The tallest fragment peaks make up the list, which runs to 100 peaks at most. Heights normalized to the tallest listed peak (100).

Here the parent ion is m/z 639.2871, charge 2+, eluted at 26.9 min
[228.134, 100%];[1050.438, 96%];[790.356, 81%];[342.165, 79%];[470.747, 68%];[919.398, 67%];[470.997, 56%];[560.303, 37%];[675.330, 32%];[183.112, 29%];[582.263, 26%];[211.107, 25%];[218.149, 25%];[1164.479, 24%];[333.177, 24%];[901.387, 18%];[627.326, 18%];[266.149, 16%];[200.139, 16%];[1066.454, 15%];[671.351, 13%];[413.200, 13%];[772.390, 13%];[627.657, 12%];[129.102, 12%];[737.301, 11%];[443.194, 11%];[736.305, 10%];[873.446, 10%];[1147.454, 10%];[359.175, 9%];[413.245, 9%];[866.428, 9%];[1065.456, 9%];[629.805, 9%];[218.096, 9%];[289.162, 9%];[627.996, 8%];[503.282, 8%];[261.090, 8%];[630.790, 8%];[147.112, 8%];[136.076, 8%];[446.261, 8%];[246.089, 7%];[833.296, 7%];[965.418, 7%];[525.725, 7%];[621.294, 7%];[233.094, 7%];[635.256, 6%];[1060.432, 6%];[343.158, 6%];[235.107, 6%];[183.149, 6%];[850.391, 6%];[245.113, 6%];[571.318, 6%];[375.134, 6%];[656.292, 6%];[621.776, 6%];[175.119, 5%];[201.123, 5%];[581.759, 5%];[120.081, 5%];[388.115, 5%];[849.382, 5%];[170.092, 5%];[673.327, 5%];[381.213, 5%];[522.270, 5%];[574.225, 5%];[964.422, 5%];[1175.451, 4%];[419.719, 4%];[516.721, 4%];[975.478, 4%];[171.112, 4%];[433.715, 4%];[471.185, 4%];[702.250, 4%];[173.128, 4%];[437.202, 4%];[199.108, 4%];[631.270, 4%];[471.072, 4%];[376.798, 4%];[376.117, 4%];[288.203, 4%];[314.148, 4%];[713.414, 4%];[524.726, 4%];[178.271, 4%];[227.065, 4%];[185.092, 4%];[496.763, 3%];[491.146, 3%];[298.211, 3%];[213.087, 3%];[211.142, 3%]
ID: LNMEDDGGIDAK (very strong, 99%)
PTMs: none; Matched intensity: 51%; Bonds covered: 11 of 11; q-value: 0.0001; Residues the ladder does not order: none
Peak labels:
y(1) 147.112
y(2) 218.149
y(3) 333.177
y(4) 446.261
y(5) 503.282
y(6) 560.303
y(7) 675.330
y(8) 790.356
y(9) 919.398
y(10) 1050.438
y(10)++ 525.725
y(11) 1164.479
b(2) 228.134
b(3) 359.175
b(10) 1060.432
y(1)-H2O 129.102
y(2)-NH3 201.123
y(9)-H2O 901.387
y(10)-H2O++ 516.721
y(11)-NH3 1147.454
y(11)-NH3++ 574.225
b(2)-NH3 211.107
b(4)-NH3 471.185
a(2) 200.139
internal-GI 171.112
internal-NM-CO 218.096
internal-ME-CO 233.094
internal-NM 246.089
internal-ME 261.090
internal-DGGI 343.158
internal-NME 375.134
internal-MED 376.117
internal-MEDD 491.146

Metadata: The proteins were cleaved with trypsin. Precursors were fragmented using HCD; instrument: LTQ Orbitrap.